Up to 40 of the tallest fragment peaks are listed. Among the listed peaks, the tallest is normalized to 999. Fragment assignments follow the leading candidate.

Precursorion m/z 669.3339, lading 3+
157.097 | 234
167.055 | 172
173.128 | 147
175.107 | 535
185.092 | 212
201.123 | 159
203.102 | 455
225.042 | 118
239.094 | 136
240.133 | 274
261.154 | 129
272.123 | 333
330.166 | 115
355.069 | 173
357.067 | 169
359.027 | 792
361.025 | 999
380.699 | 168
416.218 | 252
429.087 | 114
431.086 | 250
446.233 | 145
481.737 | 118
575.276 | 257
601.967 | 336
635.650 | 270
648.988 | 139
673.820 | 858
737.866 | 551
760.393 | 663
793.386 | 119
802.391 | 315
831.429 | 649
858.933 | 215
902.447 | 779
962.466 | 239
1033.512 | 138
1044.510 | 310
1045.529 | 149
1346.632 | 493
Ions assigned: 673.820 (y14^2); 902.447 (y18^2); 760.393 (y8); 831.429 (y9); 737.866 (y15^2); 175.107 (a2); 1346.632 (y14); 203.102 (b2); 601.967 (y18^3); 272.123 (b3-H2O); 802.391 (y16^2); 1044.510 (b10); 635.650 (y19^3); 575.276 (y6); 416.218 (y9^2); 962.466 (y10); 858.933 (y17^2); 185.092 (b2-H2O); 380.699 (y8^2); 201.123 (internal SL); 173.128 (internal SL-CO); 446.233 (y5); 1033.512 (y11); 261.154 (y3); 793.386 (y16-H2O^2); 481.737 (y10^2); 330.166 (internal SLE)
Top hit: TTSLEKPSEAMAGKENAGGK (prob. 0.99)
Modifications: none
Elemental formula: C82H140N24O32S
Error: +0.6 ppm
Backbone bonds with an ion: 13 of 19
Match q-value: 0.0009

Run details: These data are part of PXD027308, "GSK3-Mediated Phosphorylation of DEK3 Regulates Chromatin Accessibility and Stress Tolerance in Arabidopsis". Sample organism: Arabidopsis thaliana. The peptides result from digestion with trypsin. For these measurements the instrument was Q Exactive and fragmentation was done by HCD.